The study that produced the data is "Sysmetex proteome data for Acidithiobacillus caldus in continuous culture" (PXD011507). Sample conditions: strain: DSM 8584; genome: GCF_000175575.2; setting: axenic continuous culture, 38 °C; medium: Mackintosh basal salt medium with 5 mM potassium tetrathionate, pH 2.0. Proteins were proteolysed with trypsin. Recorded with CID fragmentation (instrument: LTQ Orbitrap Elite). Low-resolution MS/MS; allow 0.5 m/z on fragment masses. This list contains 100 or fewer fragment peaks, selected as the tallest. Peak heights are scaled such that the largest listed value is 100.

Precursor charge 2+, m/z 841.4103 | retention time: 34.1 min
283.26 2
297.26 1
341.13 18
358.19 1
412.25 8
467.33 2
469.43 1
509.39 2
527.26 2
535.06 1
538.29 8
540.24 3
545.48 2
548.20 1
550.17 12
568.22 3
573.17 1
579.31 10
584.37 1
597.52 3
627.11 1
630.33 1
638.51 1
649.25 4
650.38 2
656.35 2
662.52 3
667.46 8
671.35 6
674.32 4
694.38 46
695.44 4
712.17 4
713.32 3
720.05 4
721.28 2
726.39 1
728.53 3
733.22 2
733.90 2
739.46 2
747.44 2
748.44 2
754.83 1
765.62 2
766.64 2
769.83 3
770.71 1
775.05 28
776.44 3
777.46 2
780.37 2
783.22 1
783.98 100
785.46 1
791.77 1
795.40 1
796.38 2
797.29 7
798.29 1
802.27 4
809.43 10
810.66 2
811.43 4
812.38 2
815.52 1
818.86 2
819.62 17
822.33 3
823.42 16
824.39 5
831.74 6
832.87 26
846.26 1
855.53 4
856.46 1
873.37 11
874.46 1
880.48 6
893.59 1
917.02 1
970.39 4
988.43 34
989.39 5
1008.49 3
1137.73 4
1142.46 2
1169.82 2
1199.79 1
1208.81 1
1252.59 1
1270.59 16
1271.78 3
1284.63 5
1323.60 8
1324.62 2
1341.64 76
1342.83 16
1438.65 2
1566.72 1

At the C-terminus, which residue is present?
P = proline.

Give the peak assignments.
412.25 → y4+
540.24 → y5+ +K
694.38 → y7+ +PG
809.43 → y8+ +D
880.48 → y9+ +A
1008.49 → y10+ +Q
674.32 → b7+
802.27 → b8+ +Q
873.37 → b9+ +A
988.43 → b10+ +D
1142.46 → b12+ +PG
1270.59 → b13+ +K
1341.64 → b14+ +A
671.35 → b14++
783.98 → b16++ +PQ
579.31 → y6-H2O+
527.26 → b6-H2O+
855.53 → b9-H2O+
970.39 → b10-H2O+
775.05 → b16-H2O++
341.13 → b4-H2O+ or y3+
695.44 → y7+ 13C
874.46 → b9+ 13C
989.39 → b10+ 13C
1271.78 → b13+ 13C
1342.83 → b14+ 13C

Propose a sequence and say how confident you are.
* AATDSVEQADPGKAPQP - high, 99%

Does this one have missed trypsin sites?
The number of missed sites is 1: after K13.

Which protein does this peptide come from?
Transporter (BAE27_07970, A0A1E7YMU4), residues 230 to 246.

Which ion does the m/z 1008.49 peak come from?
m/z 1008.49 = y10+; the last 10 residues (QADPGKAPQP), charge 1+.

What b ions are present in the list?
b7, b8, b9, b10, b12, b13, b14 and b16.